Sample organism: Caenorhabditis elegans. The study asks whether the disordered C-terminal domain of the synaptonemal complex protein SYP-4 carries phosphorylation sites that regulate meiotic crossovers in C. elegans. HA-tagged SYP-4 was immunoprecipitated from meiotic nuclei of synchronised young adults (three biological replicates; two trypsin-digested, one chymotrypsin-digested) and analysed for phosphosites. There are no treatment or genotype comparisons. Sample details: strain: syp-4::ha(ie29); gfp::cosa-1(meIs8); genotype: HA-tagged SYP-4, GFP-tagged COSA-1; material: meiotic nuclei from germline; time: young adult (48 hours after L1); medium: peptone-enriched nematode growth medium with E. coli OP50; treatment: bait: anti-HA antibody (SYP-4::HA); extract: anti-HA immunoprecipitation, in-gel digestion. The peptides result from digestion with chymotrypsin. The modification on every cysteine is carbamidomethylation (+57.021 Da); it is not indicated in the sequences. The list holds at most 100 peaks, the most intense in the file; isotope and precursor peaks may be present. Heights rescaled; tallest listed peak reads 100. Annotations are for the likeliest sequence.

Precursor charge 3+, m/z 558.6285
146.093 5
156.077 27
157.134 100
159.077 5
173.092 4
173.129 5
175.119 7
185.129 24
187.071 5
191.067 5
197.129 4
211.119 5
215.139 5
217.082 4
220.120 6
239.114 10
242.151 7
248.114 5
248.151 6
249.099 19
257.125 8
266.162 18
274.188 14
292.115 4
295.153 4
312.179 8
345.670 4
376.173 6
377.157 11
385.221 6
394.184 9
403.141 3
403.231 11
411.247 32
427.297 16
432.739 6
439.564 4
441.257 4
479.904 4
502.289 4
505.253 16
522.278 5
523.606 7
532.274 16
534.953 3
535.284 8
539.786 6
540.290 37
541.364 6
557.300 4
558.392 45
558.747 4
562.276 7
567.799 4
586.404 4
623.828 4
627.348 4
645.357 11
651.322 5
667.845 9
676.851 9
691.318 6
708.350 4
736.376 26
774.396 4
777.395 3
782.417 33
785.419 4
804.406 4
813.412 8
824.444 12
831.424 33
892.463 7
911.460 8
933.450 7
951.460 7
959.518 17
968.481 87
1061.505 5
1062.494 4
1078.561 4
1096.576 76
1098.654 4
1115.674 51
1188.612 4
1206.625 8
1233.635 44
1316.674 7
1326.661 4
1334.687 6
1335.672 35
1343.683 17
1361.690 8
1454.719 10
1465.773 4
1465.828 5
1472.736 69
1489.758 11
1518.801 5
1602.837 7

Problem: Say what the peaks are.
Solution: y_1 +H = 156.077, y_2 +R = 312.179, y_3 +V = 411.247, y_4 +E = 540.290, y_6 +LE = 782.417, y_7 +E = 911.460, y_8 +G = 968.481, y_9 +K = 1096.576, y_10 +H = 1233.635, y_11 +Q = 1361.690, y_12 +Q = 1489.758, y_13 +L = 1602.837, y_13³⁺ = 534.953, b_2 +AL = 185.129, b_8 = 892.463, b_10²⁺ +LE = 567.799, b_13 +EVR = 1518.801, y_2-NH3 = 295.153, y_4-H2O = 522.278, y_5-H2O = 651.322, y_8-NH3 = 951.460, y_9-H2O = 1078.561, y_9-H2O²⁺ = 539.786, y_11-H2O = 1343.683, y_12-NH3 = 1472.736, y_12-H2O²⁺ = 736.376, a_2 = 157.134, internal GE-CO = 159.077, internal GE = 187.071, internal LQ = 242.151, internal QQ = 257.125, internal HK = 266.162, internal EVR = 385.221, internal QQH = 394.184

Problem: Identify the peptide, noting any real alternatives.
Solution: ALQQHKGELEEVRH - 99%